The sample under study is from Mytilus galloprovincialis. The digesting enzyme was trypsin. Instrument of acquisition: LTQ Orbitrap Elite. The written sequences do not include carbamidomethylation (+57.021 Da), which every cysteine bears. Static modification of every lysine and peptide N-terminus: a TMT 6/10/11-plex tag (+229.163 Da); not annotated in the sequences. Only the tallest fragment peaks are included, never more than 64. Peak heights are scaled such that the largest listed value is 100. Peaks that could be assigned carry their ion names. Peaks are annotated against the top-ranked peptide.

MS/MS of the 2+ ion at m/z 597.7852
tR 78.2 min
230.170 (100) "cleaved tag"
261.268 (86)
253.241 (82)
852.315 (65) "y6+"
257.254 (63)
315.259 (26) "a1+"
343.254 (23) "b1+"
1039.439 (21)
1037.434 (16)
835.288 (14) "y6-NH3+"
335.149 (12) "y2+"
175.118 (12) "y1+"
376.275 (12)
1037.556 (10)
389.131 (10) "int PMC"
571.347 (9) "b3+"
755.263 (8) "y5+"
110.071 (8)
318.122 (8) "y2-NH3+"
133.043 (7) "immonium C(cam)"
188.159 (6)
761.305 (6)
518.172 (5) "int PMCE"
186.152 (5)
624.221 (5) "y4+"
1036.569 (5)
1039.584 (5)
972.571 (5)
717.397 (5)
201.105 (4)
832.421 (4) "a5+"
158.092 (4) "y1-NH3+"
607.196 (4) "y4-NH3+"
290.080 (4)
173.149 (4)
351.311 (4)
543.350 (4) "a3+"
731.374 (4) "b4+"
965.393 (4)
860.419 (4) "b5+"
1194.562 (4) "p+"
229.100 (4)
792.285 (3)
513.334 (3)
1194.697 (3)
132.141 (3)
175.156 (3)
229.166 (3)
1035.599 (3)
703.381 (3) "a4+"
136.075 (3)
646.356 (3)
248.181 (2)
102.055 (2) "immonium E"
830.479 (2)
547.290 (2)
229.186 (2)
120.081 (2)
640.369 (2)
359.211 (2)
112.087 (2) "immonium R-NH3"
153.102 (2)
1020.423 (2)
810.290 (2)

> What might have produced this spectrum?
IPMCECR
Confidence: 0.99
Competing matches: none close

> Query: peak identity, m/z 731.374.
m/z 731.374, ion b4+, the first 4 residues (IPMC), charge 1+.

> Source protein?
Uncharacterized protein (MGAL_10B067132, A0A8B6CJ24), residues 608 to 614; number of other genes with the same peptide: 1.

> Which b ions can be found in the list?
b1, b3, b4 and b5.